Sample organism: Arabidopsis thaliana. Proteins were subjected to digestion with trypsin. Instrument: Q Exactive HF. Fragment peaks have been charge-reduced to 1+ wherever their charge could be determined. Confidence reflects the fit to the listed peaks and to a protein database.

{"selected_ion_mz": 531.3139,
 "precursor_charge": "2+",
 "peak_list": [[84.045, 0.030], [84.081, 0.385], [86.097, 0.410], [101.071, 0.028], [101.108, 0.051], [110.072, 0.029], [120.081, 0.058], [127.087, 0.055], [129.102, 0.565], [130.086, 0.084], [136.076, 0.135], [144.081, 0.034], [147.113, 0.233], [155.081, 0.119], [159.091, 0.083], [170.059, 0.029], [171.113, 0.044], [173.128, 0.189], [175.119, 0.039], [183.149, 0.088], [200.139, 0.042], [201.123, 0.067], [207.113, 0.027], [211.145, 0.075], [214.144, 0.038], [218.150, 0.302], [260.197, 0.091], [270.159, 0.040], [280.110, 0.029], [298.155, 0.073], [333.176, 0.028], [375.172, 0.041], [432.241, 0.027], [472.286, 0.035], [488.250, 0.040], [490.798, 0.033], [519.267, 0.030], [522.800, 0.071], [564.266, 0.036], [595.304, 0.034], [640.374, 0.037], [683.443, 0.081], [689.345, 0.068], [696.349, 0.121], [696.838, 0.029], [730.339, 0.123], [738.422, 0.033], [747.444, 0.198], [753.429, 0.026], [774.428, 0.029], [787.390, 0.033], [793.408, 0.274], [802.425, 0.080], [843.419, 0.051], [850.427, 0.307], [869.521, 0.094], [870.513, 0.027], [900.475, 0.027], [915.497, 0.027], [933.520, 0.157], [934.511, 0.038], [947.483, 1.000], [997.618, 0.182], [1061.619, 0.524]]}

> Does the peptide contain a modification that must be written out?
The answer is yes: oxidation on M5.

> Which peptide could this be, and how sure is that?
KWGAM[Oxidation]VIIK 0.99

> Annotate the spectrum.
m/z 84.081: immonium K-NH3
m/z 86.097: immonium L/I
m/z 101.108: a(1)
m/z 129.102: y(1)-H2O
m/z 130.086: y(1)-NH3
m/z 147.113: y(1)
m/z 159.091: immonium W
m/z 260.197: y(2)
m/z 298.155: b(2)-NH3
m/z 375.172: int. GAM[Oxidation]V
m/z 522.800: prec-NH3^2
m/z 683.443: y(7)-CH4SO
m/z 689.345: b(6)
m/z 747.444: y(7)
m/z 774.428: a(7)
m/z 802.425: b(7)
m/z 869.521: y(8)-CH4SO
m/z 933.520: y(8)
m/z 1061.619: prec

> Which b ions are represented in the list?
b6 and b7.

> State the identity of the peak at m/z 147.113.
At m/z 147.113 the ion is y(1), which denotes the last residue (K), charge 1+.

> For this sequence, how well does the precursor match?
By calculation the m/z is 531.3124, which means an error of +2.8 ppm.

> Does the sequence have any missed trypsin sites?
missed=1; after K1.